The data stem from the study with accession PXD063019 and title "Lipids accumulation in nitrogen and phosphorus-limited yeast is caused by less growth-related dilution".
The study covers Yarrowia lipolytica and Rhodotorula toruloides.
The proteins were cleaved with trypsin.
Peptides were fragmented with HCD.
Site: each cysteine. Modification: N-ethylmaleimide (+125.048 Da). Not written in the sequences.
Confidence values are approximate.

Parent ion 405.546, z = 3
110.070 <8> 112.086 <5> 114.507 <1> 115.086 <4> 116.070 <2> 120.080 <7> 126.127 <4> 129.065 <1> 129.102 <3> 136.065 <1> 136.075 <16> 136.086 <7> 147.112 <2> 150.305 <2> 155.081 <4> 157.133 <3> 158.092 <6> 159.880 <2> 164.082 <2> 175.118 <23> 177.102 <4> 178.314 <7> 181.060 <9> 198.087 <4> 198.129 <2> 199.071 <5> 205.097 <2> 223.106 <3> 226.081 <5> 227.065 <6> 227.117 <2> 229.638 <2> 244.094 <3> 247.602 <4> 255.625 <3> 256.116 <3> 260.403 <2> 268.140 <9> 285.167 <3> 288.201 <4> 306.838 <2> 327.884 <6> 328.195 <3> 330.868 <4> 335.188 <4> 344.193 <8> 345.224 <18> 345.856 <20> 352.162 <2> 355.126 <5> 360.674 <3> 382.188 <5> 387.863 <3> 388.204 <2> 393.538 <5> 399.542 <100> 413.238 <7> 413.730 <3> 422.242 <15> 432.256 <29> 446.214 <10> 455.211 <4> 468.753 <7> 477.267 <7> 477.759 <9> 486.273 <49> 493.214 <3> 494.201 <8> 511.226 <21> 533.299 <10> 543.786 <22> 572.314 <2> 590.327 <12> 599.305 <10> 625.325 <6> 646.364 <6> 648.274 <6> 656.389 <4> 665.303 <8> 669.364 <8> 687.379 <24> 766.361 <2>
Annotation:
ion	m/z
Imm-R-NH3	112.086
int. PG	155.081
y1-NH3	158.092
y1	175.118
b2-H2O	226.081
b2-NH3	227.065
b2	244.094
b4-H2O²⁺	255.625
b4-NH3²⁺	256.116
int. QR	285.167
y2	288.201
y3-NH3	328.195
y7-H2O²⁺	335.188
y7²⁺	344.193
y3	345.224
b3-NH3	355.126
precursor-H2O³⁺	399.542
y8-H2O²⁺	413.238
y8-NH3²⁺	413.730
y8²⁺	422.242
y4	432.256
b9-H2O²⁺	455.211
y9-H2O²⁺	477.267
y9-NH3²⁺	477.759
y9²⁺	486.273
b4-NH3	511.226
y5	533.299
y10²⁺	543.786
y6-H2O	572.314
y6	590.327
b6-NH3	665.303
y7-H2O	669.364
y7	687.379
First choice: QDQRPGTSGLR - very strong
Monoisotopic mass: 1213.6163 Da; Explained intensity: 65%; Cleavages seen: 10 of 10; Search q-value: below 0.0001; Neutral mass: 1213.616 Da; Cleavage: one end was not made by the enzyme; Residues the ladder does not order: none